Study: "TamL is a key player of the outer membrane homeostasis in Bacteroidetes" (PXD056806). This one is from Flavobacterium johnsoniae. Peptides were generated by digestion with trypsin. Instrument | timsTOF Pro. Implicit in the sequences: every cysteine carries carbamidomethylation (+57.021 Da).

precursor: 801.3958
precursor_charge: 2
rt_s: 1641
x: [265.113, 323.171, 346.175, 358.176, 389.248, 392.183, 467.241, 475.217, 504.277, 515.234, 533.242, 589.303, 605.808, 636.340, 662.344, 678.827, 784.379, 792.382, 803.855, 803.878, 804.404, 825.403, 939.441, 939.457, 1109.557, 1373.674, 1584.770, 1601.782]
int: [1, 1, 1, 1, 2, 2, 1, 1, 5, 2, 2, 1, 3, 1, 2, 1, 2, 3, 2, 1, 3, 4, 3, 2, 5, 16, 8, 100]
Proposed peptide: EVYTGLNYGTDKNK 0.99
Chemical formula: C70H108N18O25 | Mass error: +2.3 ppm | Explained intensity: 83% | Cleavages seen: 8 of 13 | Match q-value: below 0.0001 | Order not fixed by the main ion series: E1-V2, G5-L6, G9-T10, K12-K14
Fragment ions:
- 389.248: y3
- 504.277: y4
- 662.344: y6
- 825.403: y7
- 939.457: y8
- 1109.557: y10
- 605.808: y11(2+)
- 1373.674: y12
- 392.183: b3
- 678.827: y12-NH3(2+)
- 475.217: b4-H2O
- 792.382: precursor-H2O(2+)
- 1601.782: precursor